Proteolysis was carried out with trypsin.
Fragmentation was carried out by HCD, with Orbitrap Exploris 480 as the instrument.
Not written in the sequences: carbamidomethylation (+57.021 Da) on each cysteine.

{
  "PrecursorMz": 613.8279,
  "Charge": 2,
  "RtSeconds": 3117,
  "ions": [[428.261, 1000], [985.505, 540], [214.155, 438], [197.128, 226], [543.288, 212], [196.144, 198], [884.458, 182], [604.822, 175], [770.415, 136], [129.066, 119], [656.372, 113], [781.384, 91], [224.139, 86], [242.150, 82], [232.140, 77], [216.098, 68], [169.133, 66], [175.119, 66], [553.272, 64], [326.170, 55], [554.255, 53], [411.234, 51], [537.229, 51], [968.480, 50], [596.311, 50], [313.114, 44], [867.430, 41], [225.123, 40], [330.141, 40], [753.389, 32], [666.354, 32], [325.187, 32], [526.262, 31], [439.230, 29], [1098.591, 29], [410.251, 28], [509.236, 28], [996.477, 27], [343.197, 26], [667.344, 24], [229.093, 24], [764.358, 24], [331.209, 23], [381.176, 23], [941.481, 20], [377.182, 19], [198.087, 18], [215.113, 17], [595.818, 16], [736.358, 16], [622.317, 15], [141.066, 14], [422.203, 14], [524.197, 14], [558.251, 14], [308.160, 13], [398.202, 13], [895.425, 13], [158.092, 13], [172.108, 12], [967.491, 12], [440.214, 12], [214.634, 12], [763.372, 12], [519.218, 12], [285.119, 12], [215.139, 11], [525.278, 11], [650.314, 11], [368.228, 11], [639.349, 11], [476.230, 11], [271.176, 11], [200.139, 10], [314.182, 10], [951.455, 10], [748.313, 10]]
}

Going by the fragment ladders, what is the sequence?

The neutral mass is 1225.641 Da for the 2+ precursor at m/z 613.8279.

Starting from water plus a proton (19.018), the y series reads from the C-terminus:
y1 175.119: +156.101 = R
y2 232.140: +57.021 = G
y3 331.209: +99.069 = V
y4 428.261: +97.052 = P
y5 543.288: +115.027 = D
y6 656.372: +113.084 = L/I
y7 770.415: +114.043 = N
y8 884.458: +114.043 = N
y9 985.505: +101.047 = T
y10 1098.591: +113.086 = L/I
Intact peptide (MH+) less the final y ion: 128.06 = Q

b-ion ladder, read starting at the N-terminus, from a single proton (1.007):
b2 242.150: +241.143 = possibly L/I + Q (order not shown)
b3 343.197: +101.047 = T

The peptide comes out as QITNNIDPVGR, calculated mass 1225.641 Da. The steps do not tell L from I, so the letters chosen there are not shown by the ladders.

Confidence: 0.99
Annotation: 158.092 y1-NH3; 169.133 internal-PV-CO; 175.119 y1; 197.128 internal-PV; 198.087 internal-TN-H2O; 214.155 a2; 215.113 y2-NH3; 215.139 internal-IT; 216.098 internal-TN; 224.139 b2-H2O; 225.123 b2-NH3; 229.093 internal-NN; 232.140 y2; 242.150 b2; 314.182 y3-NH3; 325.187 b3-H2O; 326.170 b3-NH3; 330.141 internal-TNN; 331.209 y3; 343.197 b3; 410.251 y4-H2O; 411.234 y4-NH3; 428.261 y4; 439.230 b4-H2O; 440.214 b4-NH3; 525.278 y5-H2O; 526.262 y5-NH3; 543.288 y5; 553.272 b5-H2O; 554.255 b5-NH3; 604.822 parent-H2O 2+; 639.349 y6-NH3; 656.372 y6; 666.354 b6-H2O; 667.344 b6-NH3; 753.389 y7-NH3; 770.415 y7; 781.384 b7-H2O; 867.430 y8-NH3; 884.458 y8; 967.491 y9-H2O; 968.480 y9-NH3; 985.505 y9; 1098.591 y10